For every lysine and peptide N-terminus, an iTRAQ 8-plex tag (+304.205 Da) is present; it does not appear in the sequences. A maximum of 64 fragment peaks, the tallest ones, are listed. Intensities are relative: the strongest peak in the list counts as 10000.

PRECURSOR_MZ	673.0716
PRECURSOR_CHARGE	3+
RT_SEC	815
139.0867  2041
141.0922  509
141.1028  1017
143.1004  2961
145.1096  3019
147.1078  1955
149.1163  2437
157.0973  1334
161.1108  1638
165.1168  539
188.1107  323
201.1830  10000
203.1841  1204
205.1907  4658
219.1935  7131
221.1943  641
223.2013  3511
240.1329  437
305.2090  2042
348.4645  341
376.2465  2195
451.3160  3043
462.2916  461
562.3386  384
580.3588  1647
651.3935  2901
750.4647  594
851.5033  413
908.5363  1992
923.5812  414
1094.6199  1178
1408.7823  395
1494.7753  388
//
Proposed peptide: AKDSVGTVAEK
Confidence: 99%
Modifications: only the fixed ones; Intensity explained: 26%; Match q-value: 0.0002; Observed mass: 2016.193 Da; Stretches of unproven order: K2-D3, S4-V5
Peak identities: y(1)+ = 451.3160, y(3)+ = 651.3935, b(1)+ = 376.2465, cleaved tag = 305.2090, y(6)+ = 908.5363, y(2)+ = 580.3588, y(8)+ = 1094.6199, y(4)+ = 750.4647, b(3)++ = 462.2916, b(3)+ = 923.5812, y(5)+ = 851.5033

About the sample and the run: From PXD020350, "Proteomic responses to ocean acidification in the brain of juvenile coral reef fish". This one is from Acanthochromis polyacanthus. Recorded for this sample: material: whole brain; time: juvenile, 5 weeks old; extract: protein, tryptic peptides, SCX fractionated; mixed channels: control and elevated CO2 (short-term, long-term, inter-generational) for sensitive and tolerant parental phenotypes. The digest was prepared with trypsin. Instrument used: Q Exactive HF.